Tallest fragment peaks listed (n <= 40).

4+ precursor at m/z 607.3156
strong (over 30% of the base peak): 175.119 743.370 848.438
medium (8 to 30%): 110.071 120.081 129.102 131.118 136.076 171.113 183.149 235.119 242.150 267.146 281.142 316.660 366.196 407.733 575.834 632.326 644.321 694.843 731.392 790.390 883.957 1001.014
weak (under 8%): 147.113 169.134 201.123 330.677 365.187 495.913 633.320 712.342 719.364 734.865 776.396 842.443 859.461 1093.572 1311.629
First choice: VPTQPHAPIPTFGQTIQTTVDR with a sodium ion in place of a proton (+21.982 Da) (unlocalised)
Conf.: 0.40
Competing matches: n/a
Interpreted peaks: 175.119 y1 | 644.321 y11 2+ | 694.843 y12 2+ | 743.370 y13 2+ | 848.438 y15 2+ | 883.957 y16 2+ | 1001.014 y18 2+ | 776.396 y21 3+ | 330.677 b6 2+ | 366.196 b7 2+ | 169.134 a2 | 201.123 internal TV | 235.119 internal PH | 242.150 internal IQ | 110.071 H immonium | 120.081 F immonium

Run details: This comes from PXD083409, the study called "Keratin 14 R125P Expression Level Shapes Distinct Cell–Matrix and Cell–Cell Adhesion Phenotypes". Organism: Homo sapiens. Sample conditions: material: integrin adhesion complexes from keratinocytes; time: 72 h culture; extract: DTBP-crosslinked integrin adhesion complex isolation, in-gel trypsin digestion. The peptides result from digestion with trypsin. Data acquired on Q Exactive HF.